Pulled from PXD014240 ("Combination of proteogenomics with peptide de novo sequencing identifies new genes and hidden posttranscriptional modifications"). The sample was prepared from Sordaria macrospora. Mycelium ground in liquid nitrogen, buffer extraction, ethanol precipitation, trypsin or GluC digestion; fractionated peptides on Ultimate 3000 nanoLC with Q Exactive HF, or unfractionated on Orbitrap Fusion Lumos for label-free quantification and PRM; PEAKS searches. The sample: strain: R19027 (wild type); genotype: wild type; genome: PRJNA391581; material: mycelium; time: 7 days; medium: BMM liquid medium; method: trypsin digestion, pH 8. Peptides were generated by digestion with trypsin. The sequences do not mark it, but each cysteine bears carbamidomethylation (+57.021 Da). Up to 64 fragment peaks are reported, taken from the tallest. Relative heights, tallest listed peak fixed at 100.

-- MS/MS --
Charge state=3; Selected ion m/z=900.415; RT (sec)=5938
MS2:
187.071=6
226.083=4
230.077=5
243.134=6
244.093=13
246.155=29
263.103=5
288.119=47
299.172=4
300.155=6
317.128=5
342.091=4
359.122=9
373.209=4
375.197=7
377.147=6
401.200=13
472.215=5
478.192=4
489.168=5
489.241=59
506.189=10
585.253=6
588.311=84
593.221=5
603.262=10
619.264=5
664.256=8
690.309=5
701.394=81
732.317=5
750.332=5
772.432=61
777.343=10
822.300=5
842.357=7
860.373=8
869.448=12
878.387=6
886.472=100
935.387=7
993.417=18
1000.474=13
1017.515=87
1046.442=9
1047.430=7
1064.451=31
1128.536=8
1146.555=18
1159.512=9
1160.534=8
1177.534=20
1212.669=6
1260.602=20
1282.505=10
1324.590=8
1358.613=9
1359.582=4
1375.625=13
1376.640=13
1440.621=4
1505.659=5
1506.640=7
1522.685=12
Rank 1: TGELN[+0.9840]SFQDALFDNEMNALVNEAR (95%)
Theoretical neutral mass: 2698.2181 Da
Matched intensity: 88%
Cleavages seen: 19 of 23
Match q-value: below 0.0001
Organism: Sordaria macrospora
Measured neutral mass: 2698.223 Da
Order taken from the database: T1-E3, N5-S6, A23-R24
Marked peaks: 187.071 (int GE); 230.077 (int DN); 243.134 (int EL); 244.093 (int QD); 246.155 (y2); 263.103 (int FD); 288.119 (b3); 299.172 (int NAL); 300.155 (int GEL); 317.128 (int MNA); 359.122 (int DNE); 373.209 (a4); 375.197 (y3); 377.147 (int FDN); 401.200 (b4); 472.215 (y4-NH3); 478.192 (int N[+0.9840]SFQ); 489.241 (y4); 506.189 (int FDNE); 585.253 (b6-H2O); 588.311 (y5); 603.262 (b6); 701.394 (y6); 732.317 (b7-H2O); 750.332 (b7); 772.432 (y7); 860.373 (b8-H2O); 869.448 (y8-NH3); 878.387 (b8); 886.472 (y8); 993.417 (b9); 1017.515 (y9); 1046.442 (b10-H2O); 1047.430 (b10-NH3); 1064.451 (b10); 1128.536 (y10-H2O); 1146.555 (y10); 1159.512 (b11-H2O); 1177.534 (b11); 1260.602 (y11); 1324.590 (b12); 1375.625 (y12); 1376.640 (y12 M+1); 1505.659 (y13-NH3); 1522.685 (y13)